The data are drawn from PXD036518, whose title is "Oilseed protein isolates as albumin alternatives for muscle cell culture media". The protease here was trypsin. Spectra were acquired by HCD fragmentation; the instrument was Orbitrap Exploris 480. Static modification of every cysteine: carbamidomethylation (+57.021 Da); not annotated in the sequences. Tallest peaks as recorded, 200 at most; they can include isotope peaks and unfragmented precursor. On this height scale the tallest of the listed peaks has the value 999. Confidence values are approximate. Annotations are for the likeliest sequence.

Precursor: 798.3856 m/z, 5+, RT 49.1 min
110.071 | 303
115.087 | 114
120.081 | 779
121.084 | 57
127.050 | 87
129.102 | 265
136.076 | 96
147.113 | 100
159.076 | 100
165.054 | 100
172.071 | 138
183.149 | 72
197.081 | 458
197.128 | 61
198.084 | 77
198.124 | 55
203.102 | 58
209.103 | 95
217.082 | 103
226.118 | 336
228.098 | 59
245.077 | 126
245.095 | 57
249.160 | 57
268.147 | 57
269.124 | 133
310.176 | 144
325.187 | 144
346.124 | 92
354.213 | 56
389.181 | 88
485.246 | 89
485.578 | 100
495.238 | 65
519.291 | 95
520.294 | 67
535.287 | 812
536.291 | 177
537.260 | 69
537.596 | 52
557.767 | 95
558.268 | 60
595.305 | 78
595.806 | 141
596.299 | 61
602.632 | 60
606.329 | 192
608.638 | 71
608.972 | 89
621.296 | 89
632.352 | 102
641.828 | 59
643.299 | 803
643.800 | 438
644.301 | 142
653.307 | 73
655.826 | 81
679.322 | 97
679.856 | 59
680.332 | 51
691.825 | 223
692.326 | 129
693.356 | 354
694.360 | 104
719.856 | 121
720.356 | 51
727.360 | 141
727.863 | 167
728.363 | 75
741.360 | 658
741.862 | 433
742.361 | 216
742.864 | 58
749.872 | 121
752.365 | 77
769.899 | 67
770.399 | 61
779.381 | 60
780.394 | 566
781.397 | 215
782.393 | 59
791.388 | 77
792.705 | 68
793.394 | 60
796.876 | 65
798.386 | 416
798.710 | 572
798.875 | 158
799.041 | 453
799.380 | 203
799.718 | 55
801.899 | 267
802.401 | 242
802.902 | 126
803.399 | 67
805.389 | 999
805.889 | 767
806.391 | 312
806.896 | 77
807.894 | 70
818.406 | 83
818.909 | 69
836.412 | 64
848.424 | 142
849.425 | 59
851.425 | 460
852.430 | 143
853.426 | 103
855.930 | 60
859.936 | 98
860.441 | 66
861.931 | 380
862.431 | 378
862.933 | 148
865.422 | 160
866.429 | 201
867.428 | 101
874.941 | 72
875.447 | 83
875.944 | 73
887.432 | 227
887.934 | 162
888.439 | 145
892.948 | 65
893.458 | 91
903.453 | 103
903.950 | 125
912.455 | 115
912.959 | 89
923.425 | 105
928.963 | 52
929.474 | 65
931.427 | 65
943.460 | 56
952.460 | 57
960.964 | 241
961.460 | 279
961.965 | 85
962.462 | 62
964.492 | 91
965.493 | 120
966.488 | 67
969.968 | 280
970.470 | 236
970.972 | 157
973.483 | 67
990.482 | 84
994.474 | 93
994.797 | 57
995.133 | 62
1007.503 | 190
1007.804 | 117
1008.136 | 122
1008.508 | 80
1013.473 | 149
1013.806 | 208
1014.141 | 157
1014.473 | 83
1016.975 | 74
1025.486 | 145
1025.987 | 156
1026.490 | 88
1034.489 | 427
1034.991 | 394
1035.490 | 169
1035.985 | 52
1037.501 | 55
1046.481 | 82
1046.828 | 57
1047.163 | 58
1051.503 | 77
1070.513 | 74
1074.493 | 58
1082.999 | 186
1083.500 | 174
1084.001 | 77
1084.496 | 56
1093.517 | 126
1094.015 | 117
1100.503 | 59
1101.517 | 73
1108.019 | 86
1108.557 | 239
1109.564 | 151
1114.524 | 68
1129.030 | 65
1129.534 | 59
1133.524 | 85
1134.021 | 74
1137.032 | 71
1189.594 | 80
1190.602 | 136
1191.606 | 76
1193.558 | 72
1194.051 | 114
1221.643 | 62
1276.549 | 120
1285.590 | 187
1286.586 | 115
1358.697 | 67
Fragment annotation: imm(H) at 110.07 | imm(F) at 120.08 | imm(F) 13C at 121.08 | y1-H2O at 129.10 | imm(Y) at 136.08 | y1 at 147.11 | int TG at 159.08 | b2 at 172.07 | int PV at 197.13 | int PQ-CO at 198.12 | int TD at 217.08 | int PQ at 226.12 | int DE at 245.08 | int PM(ox) at 245.10 | y4(2+) at 268.15 | b3 at 269.12 | y2 at 310.18 | int NPI at 325.19 | int TDE at 346.12 | int PQY at 389.18 | int PM(ox)HI at 495.24 | y4 at 535.29 | y4 13C at 536.29 | b15(3+) at 537.26 | b15(3+) 13C at 537.60 | b10(2+) at 557.77 | b10(2+) 13C at 558.27 | y5 at 606.33 | b17(3+) at 608.64 | b17(3+) 13C at 608.97 | b6 at 632.35 | b12(2+) at 643.30 | b12(2+) 13C at 643.80 | b12(2+) 13C2 at 644.30 | int PM(ox)HITG at 653.31 | y13(2+) at 679.86 | b13(2+) at 691.83 | b13(2+) 13C at 692.33 | y6 at 693.36 | y6 13C at 694.36 | b14(2+) at 741.36 | b14(2+) 13C at 741.86 | b14(2+) 13C2 at 742.36 | b14(2+) 13C3 at 742.86 | y15-CH4SO(2+) at 769.90 | y15-CH4SO(2+) 13C at 770.40 | y7 at 780.39 | y7 13C at 781.40 | y7 13C2 at 782.39 | y15-NH3(2+) at 793.39 | parent(5+) at 798.39 | y15(2+) at 801.90 | y15(2+) 13C at 802.40 | y15(2+) 13C2 at 802.90 | y15(2+) 13C3 at 803.40 | b15(2+) at 805.39 | b15(2+) 13C at 805.89 | b15(2+) 13C2 at 806.39 | b15(2+) 13C3 at 806.90 | b8 at 848.42 | b8 13C at 849.43 | y8 at 851.43 | y8 13C at 852.43 | y8 13C2 at 853.43 | b16(2+) at 861.93 | b16(2+) 13C at 862.43 | b16(2+) 13C2 at 862.93 | y17(2+) at 887.43 | y17(2+) 13C at 887.93 | y17(2+) 13C2 at 888.44 | b17-H2O(2+) at 903.45 | b17-H2O(2+) 13C at 903.95 | b17(2+) at 912.46 | b17(2+) 13C at 912.96 | y18-CH4SO(2+) at 928.96 | y18-NH3(2+) at 952.46 | y18(2+) at 960.96 | y18(2+) 13C at 961.46 | y18(2+) 13C2 at 961.97 | y18(2+) 13C3 at 962.46 | b18(2+) at 969.97 | b18(2+) 13C at 970.47 | b18(2+) 13C2 at 970.97 | y10-NH3 at 990.48 | b27(3+) at 994.47 | b28(3+) at 1013.47 | b28(3+) 13C at 1013.81 | b28(3+) 13C2 at 1014.14 | b28(3+) 13C3 at 1014.47 | y19-NH3(2+) at 1016.98 | y19(2+) at 1025.49 | y19(2+) 13C at 1025.99 | y19(2+) 13C2 at 1026.49 | b19(2+) at 1034.49 | b19(2+) 13C at 1034.99 | b19(2+) 13C2 at 1035.49 | b19(2+) 13C3 at 1035.99 | y20-NH3(2+) at 1074.49 | y20(2+) at 1083.00 | y20(2+) 13C at 1083.50 | y20(2+) 13C2 at 1084.00 | y20(2+) 13C3 at 1084.50 | b20(2+) at 1108.02 | y11 at 1108.56 | y11 13C at 1109.56 | b10 at 1114.52 | y21(2+) at 1133.52 | y21(2+) 13C at 1134.02 | b22(2+) at 1193.56 | b22(2+) 13C at 1194.05 | y12 at 1221.64 | b12 at 1285.59 | b12 13C at 1286.59 | y13 at 1358.70
Likeliest peptide: GNPIHLTDEHGNPVQLTDEFGNPM(ox)HITGVASSAPQYK [0.99]
Mods: oxidation on M24 | Chemical formula: C173H263N49O58S | Calculated monoisotopic mass: 3986.8857 Da | Error: +1.5 ppm | Residues whose order the peaks leave open: G1-N2, I4-L6, T7-D8, E9-H10, G11-N12, G21-N22, P23-M24, P34-Q35